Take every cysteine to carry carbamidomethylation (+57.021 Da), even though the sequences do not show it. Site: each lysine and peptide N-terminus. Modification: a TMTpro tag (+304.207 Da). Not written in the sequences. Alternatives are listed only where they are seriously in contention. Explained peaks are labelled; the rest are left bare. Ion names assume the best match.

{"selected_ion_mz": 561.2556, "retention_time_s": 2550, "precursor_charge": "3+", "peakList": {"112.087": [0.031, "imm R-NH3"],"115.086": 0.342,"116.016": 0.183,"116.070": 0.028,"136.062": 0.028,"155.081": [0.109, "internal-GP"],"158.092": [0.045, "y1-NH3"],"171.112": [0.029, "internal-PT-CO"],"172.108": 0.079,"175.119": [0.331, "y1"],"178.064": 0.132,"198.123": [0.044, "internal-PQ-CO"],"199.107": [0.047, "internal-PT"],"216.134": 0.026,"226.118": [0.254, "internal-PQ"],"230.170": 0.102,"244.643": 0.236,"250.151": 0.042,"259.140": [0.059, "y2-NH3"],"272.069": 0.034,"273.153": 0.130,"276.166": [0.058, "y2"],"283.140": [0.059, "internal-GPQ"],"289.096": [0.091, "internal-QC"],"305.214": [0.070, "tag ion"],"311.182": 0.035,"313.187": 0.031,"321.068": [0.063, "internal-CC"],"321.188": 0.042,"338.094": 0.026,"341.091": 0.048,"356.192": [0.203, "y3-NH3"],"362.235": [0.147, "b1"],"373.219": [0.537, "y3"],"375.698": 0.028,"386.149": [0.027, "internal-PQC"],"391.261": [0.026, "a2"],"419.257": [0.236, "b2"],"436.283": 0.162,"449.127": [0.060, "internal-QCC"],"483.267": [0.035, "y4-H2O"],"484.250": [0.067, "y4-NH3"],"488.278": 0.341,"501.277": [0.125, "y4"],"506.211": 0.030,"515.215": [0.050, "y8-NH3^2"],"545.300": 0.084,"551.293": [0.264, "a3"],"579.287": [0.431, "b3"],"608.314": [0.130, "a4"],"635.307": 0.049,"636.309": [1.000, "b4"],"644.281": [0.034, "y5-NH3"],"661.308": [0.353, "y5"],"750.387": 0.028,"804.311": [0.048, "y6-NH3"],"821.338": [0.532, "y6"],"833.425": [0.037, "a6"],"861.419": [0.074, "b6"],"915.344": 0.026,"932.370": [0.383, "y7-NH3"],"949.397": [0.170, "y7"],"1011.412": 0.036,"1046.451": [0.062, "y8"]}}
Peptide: GGCGPQCCQPTR
Confidence: very strong
Modified residues: only the fixed ones
Chemical formula: C59[13C]7H109N21[15N]2O22S3
Precursor mass error: -0.3 ppm
Explained intensity: 73%
Bonds covered: 11 of 11
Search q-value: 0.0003
Protein's organism: Homo sapiens

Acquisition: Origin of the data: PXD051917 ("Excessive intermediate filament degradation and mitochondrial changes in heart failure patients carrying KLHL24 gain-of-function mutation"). Derived from Homo sapiens. Proteolysis was carried out with trypsin. Acquisition: HCD on Orbitrap Exploris 480.